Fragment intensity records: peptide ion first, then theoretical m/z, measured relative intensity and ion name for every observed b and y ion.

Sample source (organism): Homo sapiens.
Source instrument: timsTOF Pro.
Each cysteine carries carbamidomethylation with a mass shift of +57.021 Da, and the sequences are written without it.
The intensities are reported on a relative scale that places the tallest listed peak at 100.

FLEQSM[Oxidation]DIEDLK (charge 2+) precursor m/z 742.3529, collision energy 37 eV
260.20 29 y2
261.16 100 b2
375.22 64 y3
504.27 63 y4
518.26 92 b4
605.29 26 b5
617.35 59 y5
732.38 34 y6
752.33 50 b6
879.41 31 y7
966.44 84 y8
980.44 51 b8
1094.50 59 y9
1223.55 63 y10

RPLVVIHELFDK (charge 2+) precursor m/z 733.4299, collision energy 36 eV
262.14 73 y2
367.25 59 b3
409.21 91 y3
466.31 45 b4
522.29 69 y4
565.38 26 b5
651.33 72 y5
678.47 65 b6
788.39 46 y6
815.53 100 b7
901.48 29 y7
944.57 25 b8
1057.65 9 b9
1212.70 35 y10
1319.75 65 b11

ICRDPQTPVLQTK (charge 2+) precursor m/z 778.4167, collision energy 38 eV
248.16 40 y2
274.12 70 b2
376.22 70 y3
430.22 30 b3
489.30 73 y4
545.25 62 b4
588.37 28 y5
642.30 17 b5
685.42 100 y6
770.36 28 b6
871.41 32 b7
914.53 8 y8
968.46 20 b8
1011.58 34 y9
1067.53 34 b9
1180.61 30 b10
1308.67 48 b11

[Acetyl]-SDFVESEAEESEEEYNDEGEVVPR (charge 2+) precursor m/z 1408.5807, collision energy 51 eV
272.17 100 y2
371.24 8 y3
392.15 17 b3
470.31 41 y4
491.21 15 b4
599.35 15 y5
620.26 41 b5
656.37 39 y6
707.29 34 b6
785.42 32 y7
836.33 33 b7
907.37 17 b8
1014.49 15 y9
1165.45 29 b10

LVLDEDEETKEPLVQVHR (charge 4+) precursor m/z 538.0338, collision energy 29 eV
312.18 26 y2
411.25 41 y3
424.76 26 y7(2+)
489.28 18 y8(2+)
539.30 51 y4
553.33 16 y9(2+)
603.85 22 y10(2+)
638.37 96 y5
668.37 25 y11(2+)
685.34 4 b6
732.89 27 y12(2+)
751.46 18 y6
790.41 20 y13(2+)
848.51 100 y7
854.93 35 y14(2+)
912.44 39 y15(2+)
968.98 20 y16(2+)
977.55 9 y8
1105.65 17 y9
1301.61 5 b11